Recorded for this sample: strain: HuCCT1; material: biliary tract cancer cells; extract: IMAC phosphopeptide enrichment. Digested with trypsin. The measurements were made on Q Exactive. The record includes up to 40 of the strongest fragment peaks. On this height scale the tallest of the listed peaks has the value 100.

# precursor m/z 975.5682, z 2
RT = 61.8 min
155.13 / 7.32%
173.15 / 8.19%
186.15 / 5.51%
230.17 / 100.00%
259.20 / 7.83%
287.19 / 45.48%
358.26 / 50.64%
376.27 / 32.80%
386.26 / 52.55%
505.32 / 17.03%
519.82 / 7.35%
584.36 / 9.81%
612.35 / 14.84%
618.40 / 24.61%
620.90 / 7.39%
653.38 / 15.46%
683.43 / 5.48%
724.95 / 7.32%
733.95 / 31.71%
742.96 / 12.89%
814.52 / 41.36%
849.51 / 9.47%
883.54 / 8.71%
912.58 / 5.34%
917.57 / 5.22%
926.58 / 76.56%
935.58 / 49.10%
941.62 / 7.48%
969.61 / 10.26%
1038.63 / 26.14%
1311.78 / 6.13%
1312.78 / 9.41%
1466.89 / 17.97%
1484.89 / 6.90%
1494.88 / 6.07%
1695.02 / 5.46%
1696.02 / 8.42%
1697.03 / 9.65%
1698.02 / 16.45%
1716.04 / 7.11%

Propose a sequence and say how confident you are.
(tmt)-GVPEK(tmt)S(ph)PVLEK(tmt)
ID confidence: 99%

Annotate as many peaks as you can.
- 230.17: cleaved tag
- 259.20: a1
- 287.19: b1
- 358.26: a2
- 376.27: y1
- 386.26: b2
- 505.32: y2
- 519.82: b6-H3PO4++
- 584.36: a4
- 612.35: b4
- 618.40: y3
- 620.90: y7-H3PO4++
- 683.43: internal-VPEK(tmt)
- 733.95: y9-H3PO4++
- 814.52: y5
- 883.54: y6-H3PO4
- 926.58: p-H3PO4++
- 941.62: a5
- 969.61: b5
- 1038.63: b6-H3PO4
- 1466.89: y9-H3PO4

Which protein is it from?
Ladinin-1 (LAD1, O00515), residues 172 to 182.

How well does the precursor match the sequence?
Since the calculated m/z is 975.5676, the error works out to +0.6 ppm.

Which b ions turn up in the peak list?
b1, b2, b4 and b5.